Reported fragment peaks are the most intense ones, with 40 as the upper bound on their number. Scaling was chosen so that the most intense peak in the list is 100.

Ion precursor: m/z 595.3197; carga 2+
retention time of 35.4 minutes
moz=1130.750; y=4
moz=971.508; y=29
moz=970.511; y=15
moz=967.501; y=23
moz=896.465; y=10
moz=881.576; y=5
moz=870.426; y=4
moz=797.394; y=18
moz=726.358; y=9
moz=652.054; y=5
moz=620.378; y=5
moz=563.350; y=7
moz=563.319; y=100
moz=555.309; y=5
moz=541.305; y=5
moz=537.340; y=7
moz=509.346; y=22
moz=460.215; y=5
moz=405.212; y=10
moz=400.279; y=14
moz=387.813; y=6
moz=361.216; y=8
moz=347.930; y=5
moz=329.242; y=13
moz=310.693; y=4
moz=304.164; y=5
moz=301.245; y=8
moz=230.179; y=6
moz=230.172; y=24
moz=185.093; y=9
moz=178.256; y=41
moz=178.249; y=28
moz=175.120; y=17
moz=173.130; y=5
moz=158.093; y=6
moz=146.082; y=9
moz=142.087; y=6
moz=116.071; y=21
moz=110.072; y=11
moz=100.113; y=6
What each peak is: {"imm H": 110.07, "y1-NH3": 158.09, "y1": 175.12, "whole tag": 230.17, "a1": 301.25, "y2": 304.16, "b1": 329.24, "b2": 400.28, "y3": 405.21, "a3": 509.35, "b3": 537.34, "parent-CH4SO(2+)": 563.32, "b4-CH4SO": 620.38, "y6-CH4SO": 726.36, "y7-CH4SO": 797.39}
Peptide call: (+229.16)-VAHM(+15.99)TTER, 0.99
Mods: a TMT 6/10/11-plex tag on the N-terminus and oxidation on M4 | Chemical formula: C46[13C]4H85N14[15N]O16S | Theoretical neutral mass: 1188.6124 Da | Share of listed intensity explained: 50% | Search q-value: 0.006 | Protein match: Extracellular solute-binding protein family 5 (Dhaf_0331, B8G0X9) | Taxon: Desulfitobacterium hafniense | Neutral mass: 1188.625 Da | Residues whose order the peaks leave open: M4-T5

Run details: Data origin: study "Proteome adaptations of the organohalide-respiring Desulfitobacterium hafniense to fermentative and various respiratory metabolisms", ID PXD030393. Source species: Desulfitobacterium hafniense DCB-2. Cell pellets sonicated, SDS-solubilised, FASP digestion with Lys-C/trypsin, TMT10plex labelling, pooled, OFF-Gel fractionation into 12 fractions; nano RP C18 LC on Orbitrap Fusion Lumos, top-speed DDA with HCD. Recorded for this sample: strain: DCB-2; material: cells; extract: OFF-Gel peptide fraction; fraction: 09. Proteins were cut into peptides with trypsin. Spectra were recorded on Orbitrap Fusion Lumos using HCD fragmentation.